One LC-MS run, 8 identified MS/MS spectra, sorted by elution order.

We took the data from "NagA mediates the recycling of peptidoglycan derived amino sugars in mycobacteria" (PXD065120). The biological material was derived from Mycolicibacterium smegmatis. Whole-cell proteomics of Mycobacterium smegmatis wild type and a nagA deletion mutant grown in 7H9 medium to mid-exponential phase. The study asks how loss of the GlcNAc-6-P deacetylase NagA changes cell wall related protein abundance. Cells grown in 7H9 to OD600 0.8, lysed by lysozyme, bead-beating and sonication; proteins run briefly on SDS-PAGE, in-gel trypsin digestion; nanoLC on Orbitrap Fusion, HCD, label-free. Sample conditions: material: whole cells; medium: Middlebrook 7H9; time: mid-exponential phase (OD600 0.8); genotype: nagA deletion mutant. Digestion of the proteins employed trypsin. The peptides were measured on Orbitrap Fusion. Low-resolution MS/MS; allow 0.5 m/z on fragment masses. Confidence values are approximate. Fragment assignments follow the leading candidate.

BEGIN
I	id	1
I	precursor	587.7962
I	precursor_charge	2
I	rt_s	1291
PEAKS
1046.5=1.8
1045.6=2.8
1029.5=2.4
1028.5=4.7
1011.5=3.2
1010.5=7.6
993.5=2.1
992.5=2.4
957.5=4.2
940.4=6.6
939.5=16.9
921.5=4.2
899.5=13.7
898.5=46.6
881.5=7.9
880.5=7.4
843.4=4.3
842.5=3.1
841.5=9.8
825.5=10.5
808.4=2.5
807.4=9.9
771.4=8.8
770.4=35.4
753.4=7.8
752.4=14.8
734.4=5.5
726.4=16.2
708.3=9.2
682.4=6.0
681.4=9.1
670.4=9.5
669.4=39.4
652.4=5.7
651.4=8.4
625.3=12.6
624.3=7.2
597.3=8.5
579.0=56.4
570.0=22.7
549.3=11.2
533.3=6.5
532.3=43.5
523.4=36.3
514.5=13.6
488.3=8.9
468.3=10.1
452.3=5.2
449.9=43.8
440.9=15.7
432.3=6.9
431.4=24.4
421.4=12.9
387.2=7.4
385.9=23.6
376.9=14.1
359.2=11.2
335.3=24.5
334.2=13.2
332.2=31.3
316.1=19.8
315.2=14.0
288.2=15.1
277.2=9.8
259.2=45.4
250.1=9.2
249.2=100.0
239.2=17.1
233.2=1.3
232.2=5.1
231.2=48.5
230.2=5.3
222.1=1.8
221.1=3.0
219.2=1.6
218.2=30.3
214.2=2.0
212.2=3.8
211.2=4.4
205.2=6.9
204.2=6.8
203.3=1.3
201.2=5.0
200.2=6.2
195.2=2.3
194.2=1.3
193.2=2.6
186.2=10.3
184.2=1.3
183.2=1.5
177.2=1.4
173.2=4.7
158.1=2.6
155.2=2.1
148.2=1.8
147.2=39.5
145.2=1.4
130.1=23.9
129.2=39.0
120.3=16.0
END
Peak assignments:
- y1-H2O, 129.2
- y1, 147.2
- y2-H2O, 200.2
- y2, 218.2
- a2, 249.2
- b2-H2O, 259.2
- b2, 277.2
- y3-NH3, 315.2
- b3-H2O, 316.1
- y3, 332.2
- b3, 334.2
- y6++, 335.3
- y7-H2O++, 376.9
- y7++, 385.9
- b4-H2O, 387.2
- y8++, 421.4
- y4, 431.4
- y4 isotope, 432.3
- y9-H2O++, 440.9
- y9++, 449.9
- b5-H2O, 488.3
- y10++, 523.4
- y5, 532.3
- y5 isotope, 533.3
- prec-H2O++, 579.0
- b6-H2O, 625.3
- y6-H2O, 651.4
- y6, 669.4
- y6 isotope, 670.4
- b7-H2O, 726.4
- y7-H2O, 752.4
- y7, 770.4
- y7 isotope, 771.4
- b8-H2O, 825.5
- y8, 841.5
- y8 isotope, 842.5
- b8, 843.4
- y9-H2O, 880.5
- y9-NH3, 881.5
- y9, 898.5
- y9 isotope, 899.5
- b9-H2O, 939.5
- b9, 957.5
- b10-H2O, 1010.5
- y10, 1045.6
- y10 isotope, 1046.5
Interpretation: EFGATHTVNAK [near certain]
Precursor error: +0.0 ppm | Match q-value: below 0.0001 | Observed mass: 1173.578 Da

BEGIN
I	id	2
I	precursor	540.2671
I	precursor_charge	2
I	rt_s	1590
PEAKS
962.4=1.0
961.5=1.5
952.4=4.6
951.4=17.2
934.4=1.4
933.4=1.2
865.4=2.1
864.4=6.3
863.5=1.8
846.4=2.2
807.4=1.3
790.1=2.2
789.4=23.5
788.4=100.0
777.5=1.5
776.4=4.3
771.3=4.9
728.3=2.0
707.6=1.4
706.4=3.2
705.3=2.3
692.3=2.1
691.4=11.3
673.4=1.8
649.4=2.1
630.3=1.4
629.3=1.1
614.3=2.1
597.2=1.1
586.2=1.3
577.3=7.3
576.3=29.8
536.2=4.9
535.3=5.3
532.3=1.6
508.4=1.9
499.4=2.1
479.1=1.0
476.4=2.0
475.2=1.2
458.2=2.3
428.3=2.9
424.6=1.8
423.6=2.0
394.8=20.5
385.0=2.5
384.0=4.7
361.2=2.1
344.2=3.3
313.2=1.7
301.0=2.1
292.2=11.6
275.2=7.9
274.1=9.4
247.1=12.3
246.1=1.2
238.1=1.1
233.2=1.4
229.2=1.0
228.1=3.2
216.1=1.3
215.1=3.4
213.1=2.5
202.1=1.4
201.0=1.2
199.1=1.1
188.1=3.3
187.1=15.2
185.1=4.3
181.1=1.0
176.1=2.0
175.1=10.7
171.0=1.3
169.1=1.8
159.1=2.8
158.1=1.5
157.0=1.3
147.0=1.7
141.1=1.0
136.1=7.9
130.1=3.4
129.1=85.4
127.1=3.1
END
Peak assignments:
- immonium Y, 136.1
- immonium W, 159.1
- y1, 175.1
- b2-H2O, 274.1
- b2, 292.2
- y2-NH3, 344.2
- y6++, 394.8
- y3-NH3, 458.2
- y4, 576.3
- y5, 691.4
- y5 isotope, 692.3
- y6-NH3, 771.3
- y6, 788.4
- y6 isotope, 789.4
- y7, 951.4
- y7 isotope, 952.4
Interpretation: KYPDTNWR [near certain]
Precursor error: +0.1 ppm | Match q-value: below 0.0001 | Observed mass: 1078.520 Da

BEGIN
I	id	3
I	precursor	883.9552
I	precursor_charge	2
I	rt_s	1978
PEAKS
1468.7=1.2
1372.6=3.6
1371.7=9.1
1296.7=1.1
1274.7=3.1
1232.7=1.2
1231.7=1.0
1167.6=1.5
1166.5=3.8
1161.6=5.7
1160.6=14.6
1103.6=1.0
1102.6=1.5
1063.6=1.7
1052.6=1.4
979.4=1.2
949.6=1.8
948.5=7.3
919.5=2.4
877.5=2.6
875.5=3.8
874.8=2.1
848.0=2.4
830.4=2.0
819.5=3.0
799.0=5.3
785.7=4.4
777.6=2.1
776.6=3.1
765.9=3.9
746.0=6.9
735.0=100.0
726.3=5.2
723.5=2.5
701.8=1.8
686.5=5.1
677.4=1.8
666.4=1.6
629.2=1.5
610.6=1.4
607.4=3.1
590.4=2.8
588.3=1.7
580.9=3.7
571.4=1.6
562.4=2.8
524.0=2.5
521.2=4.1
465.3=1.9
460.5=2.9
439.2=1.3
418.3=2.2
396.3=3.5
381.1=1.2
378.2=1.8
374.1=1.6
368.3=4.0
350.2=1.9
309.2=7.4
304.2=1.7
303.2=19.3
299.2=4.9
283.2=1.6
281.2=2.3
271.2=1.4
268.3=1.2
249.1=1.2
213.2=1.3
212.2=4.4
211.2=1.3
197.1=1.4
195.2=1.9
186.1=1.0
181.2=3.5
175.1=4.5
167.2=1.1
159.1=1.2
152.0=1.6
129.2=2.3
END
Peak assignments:
- y1, 175.1
- b3-H2O, 281.2
- b3, 299.2
- y3, 303.2
- a4, 368.3
- b4, 396.3
- y4, 418.3
- y12++, 580.9
- y6, 588.3
- b6-NH3, 590.4
- b6, 607.4
- y15++, 735.0
- y8, 776.6
- b8, 819.5
- y9, 877.5
- y10, 948.5
- y10 isotope, 949.6
- y12, 1160.6
- y13, 1274.7
- y14, 1371.7
- y14 isotope, 1372.6
Interpretation: KGLPPNPDATSTGLDGAR [near certain]
Precursor error: -0.0 ppm | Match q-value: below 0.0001 | Observed mass: 1765.896 Da

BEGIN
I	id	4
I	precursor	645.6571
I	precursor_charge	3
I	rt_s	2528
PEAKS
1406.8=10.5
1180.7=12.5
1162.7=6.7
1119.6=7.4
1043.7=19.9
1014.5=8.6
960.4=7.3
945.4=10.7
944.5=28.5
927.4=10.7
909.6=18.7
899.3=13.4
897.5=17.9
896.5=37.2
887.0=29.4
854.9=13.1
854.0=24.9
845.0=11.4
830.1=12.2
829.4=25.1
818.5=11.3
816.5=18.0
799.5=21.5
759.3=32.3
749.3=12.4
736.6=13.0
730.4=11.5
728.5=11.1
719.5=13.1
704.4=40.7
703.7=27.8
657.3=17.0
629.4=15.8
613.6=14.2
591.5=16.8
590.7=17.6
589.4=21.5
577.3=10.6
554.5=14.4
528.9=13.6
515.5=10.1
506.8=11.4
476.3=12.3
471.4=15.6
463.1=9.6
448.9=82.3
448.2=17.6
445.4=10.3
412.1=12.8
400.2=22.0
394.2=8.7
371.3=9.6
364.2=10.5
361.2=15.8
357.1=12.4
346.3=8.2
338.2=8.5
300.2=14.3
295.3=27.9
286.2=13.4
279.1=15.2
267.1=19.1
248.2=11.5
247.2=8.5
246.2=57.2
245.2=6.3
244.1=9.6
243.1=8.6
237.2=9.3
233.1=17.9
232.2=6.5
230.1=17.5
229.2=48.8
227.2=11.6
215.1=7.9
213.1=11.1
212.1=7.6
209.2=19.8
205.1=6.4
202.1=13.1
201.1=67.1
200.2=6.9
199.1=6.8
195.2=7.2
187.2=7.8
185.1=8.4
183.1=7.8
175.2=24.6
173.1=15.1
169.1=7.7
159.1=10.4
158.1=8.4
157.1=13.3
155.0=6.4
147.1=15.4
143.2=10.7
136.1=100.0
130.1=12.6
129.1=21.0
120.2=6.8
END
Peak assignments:
- y1, 175.2
- a2, 201.1
- b2, 229.2
- y2, 246.2
- y5++, 295.3
- b3, 300.2
- y3, 361.2
- y4, 476.3
- y5, 589.4
- b13++, 730.4
- y7-NH3, 799.5
- y7, 816.5
- y14++, 818.5
- y15++, 854.0
- y8, 944.5
- y8 isotope, 945.4
- y9, 1043.7
- b10, 1119.6
- y10-H2O, 1162.7
- y10, 1180.7
- y12, 1406.8
Interpretation: VEATQPEHVQQVLDDAR [near certain]
Precursor error: +0.1 ppm | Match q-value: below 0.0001 | Observed mass: 1933.949 Da

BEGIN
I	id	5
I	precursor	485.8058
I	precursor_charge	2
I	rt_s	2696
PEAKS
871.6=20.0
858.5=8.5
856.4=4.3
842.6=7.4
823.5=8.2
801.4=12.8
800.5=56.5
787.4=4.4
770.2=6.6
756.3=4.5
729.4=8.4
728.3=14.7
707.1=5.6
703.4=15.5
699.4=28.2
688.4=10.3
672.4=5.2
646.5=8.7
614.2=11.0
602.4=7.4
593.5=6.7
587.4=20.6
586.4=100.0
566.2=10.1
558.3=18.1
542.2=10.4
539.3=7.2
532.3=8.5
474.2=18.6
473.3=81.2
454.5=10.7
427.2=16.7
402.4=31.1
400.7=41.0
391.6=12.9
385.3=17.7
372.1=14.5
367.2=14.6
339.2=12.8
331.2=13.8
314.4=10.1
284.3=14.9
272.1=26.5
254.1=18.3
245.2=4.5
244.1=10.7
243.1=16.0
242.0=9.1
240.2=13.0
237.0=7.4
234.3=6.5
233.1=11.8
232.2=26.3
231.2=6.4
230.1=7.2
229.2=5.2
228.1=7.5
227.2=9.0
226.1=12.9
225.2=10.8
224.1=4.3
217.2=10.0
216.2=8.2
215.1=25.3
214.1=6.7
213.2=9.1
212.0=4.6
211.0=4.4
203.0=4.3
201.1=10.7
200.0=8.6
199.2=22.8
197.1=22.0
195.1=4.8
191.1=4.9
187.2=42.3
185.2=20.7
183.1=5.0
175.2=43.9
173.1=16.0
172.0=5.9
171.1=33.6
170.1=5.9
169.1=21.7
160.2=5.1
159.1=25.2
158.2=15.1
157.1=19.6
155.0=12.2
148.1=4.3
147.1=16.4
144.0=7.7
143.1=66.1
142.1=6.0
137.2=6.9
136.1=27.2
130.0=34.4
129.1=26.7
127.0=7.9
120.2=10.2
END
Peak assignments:
- a2, 143.1
- y1-H2O, 157.1
- b2, 171.1
- y1, 175.2
- b3-H2O, 254.1
- b3, 272.1
- y3, 331.2
- b4-H2O, 367.2
- b4, 385.3
- y8++, 400.7
- y4, 402.4
- y5, 473.3
- y5 isotope, 474.2
- y6, 586.4
- y6 isotope, 587.4
- y7, 699.4
- y8, 800.5
- y8 isotope, 801.4
- y9, 871.6
Interpretation: VATLLAAGVR [near certain]
Precursor error: -0.1 ppm | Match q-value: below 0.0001 | Observed mass: 969.597 Da

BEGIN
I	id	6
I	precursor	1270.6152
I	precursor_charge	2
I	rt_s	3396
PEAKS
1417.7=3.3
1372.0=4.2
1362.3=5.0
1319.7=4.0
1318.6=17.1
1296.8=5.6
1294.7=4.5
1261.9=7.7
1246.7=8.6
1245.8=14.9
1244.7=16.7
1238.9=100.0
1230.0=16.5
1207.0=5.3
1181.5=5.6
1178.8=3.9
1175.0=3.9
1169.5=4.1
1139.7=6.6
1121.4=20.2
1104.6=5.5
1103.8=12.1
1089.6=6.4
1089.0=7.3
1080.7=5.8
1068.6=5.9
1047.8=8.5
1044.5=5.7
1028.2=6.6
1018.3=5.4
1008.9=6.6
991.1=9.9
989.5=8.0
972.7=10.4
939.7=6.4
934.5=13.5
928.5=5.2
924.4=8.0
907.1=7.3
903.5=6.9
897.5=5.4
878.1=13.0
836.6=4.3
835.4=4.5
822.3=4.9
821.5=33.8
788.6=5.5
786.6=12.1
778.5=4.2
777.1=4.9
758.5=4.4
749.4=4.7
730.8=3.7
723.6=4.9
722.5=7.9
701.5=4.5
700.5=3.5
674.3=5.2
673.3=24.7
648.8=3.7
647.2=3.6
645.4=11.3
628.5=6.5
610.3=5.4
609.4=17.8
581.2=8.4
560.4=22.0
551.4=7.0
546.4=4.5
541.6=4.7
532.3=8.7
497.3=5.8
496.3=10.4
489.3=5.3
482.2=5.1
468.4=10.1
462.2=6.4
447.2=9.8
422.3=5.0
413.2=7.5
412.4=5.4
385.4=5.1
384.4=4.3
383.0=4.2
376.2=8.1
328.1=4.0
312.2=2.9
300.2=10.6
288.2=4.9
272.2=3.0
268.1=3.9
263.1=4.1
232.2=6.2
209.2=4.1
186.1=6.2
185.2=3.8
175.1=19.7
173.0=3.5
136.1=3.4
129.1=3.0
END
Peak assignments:
- y1, 175.1
- b2, 185.2
- a3, 272.2
- b3, 300.2
- b4, 447.2
- y4, 462.2
- a5, 532.3
- y5-NH3, 546.4
- b5, 560.4
- a6, 645.4
- b6, 673.3
- b6 isotope, 674.3
- a7, 758.5
- b7, 786.6
- y14++, 821.5
- y15++, 878.1
- y16++, 934.5
- b17++, 989.5
- y17++, 991.1
- y18++, 1047.8
- b10-H2O, 1089.6
- y19++, 1121.4
- y10, 1181.5
- y11, 1318.6
- y11 isotope, 1319.7
Interpretation: ALDM(+15.99)LLILHADHEQNC(+57.02)STSTVR [near certain]
Precursor error: -0.0 ppm | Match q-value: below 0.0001 | Observed mass: 2539.216 Da

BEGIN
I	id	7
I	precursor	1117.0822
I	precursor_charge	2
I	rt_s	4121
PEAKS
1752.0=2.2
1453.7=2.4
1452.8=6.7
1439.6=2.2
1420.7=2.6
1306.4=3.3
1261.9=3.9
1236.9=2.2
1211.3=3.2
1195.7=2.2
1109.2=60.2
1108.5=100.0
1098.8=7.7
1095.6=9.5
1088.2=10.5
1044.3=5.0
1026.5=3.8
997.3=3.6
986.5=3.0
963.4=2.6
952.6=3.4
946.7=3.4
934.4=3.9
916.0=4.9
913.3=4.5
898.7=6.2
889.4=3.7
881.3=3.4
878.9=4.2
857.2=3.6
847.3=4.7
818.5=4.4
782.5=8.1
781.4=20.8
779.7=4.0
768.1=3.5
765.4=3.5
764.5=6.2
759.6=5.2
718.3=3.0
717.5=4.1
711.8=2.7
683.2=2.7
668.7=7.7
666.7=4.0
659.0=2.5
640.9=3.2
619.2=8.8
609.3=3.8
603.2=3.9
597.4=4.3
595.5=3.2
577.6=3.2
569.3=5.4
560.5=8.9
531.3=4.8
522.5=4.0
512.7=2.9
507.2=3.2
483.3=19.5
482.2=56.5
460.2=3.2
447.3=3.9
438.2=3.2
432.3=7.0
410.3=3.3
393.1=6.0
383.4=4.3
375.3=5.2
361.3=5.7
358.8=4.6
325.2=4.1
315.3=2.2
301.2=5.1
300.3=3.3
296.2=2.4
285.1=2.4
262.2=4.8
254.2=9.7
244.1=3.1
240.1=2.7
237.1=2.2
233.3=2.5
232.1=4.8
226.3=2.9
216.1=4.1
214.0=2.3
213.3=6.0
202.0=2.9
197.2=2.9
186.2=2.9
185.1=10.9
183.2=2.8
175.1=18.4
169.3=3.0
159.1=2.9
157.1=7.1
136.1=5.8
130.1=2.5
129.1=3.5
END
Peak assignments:
- a1, 129.1
- immonium Y, 136.1
- y1-H2O, 157.1
- y1, 175.1
- a2, 226.3
- b2-NH3, 237.1
- y2-H2O, 244.1
- b2, 254.2
- y2, 262.2
- b3, 325.2
- a4, 410.3
- b4, 438.2
- y4, 482.2
- y4 isotope, 483.3
- b11-H2O++, 560.5
- y5, 597.4
- b12++, 619.2
- b7-NH3, 764.5
- b7-NH3 isotope, 765.4
- b7, 781.4
- b7 isotope, 782.5
- prec-H2O++, 1108.5
- y14, 1452.8
- y14 isotope, 1453.7
- b17, 1752.0
Interpretation: RPALNNDAATIVVLSTDGYSR [near certain]
Precursor error: -0.0 ppm | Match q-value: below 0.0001 | Observed mass: 2232.150 Da

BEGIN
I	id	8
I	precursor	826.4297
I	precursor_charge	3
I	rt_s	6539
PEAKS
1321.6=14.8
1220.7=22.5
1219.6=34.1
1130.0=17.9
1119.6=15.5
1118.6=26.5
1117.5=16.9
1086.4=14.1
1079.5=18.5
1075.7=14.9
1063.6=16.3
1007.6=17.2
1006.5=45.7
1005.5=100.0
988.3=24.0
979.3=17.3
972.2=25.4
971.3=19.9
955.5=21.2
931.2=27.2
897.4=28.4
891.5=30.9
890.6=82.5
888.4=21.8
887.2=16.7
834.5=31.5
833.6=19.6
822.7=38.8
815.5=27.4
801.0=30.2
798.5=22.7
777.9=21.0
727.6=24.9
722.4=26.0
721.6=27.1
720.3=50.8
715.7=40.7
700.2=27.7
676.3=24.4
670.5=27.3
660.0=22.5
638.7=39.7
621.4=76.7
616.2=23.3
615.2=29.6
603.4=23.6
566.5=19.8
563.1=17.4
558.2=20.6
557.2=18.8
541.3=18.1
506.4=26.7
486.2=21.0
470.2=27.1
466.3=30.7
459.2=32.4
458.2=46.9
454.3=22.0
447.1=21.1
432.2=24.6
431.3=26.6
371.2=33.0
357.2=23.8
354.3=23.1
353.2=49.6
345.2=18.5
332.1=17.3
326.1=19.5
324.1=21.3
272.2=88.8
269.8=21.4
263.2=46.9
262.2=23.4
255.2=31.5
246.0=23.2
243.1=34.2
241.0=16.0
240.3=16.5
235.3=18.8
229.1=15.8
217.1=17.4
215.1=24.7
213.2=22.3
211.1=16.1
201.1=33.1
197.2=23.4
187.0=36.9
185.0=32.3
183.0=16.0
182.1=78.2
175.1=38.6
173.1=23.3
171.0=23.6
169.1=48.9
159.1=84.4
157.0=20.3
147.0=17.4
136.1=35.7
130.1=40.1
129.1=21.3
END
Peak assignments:
- immonium Y, 136.1
- immonium W, 159.1
- y1, 175.1
- b2, 263.2
- y2, 272.2
- a3, 332.1
- y3-H2O, 353.2
- y3, 371.2
- y4, 458.2
- b6, 615.2
- y5, 621.4
- y6, 720.3
- y7-H2O, 815.5
- b16++, 822.7
- y8, 890.6
- y8 isotope, 891.5
- y9, 1005.5
- y9 isotope, 1006.5
- y10, 1118.6
- y10 isotope, 1119.6
- y11, 1219.6
- y11 isotope, 1220.7
Interpretation: DM(+15.99)PVGVLVGSWTTIDGLVYSVPR [near certain]
Precursor error: +0.0 ppm | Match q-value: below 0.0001 | Observed mass: 2476.267 Da